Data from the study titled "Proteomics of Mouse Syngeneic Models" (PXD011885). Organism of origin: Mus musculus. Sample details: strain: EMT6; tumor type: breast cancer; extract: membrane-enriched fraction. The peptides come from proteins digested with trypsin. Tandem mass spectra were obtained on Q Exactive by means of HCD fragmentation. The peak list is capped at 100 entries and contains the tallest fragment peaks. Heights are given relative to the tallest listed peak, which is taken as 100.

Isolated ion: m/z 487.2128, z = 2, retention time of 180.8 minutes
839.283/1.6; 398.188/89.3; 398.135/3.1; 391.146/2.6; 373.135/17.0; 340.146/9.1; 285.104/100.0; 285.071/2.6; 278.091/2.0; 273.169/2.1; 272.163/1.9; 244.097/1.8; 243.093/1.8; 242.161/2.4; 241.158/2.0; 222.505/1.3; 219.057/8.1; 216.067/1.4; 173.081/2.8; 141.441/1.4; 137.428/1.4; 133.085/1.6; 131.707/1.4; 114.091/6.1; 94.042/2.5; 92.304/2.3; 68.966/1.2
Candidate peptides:
* HM[+15.9949]SESPNR	60%
Measured neutral mass: 972.411 Da
Assignments:
b(2): 285.104
b(7)-H2O++: 391.146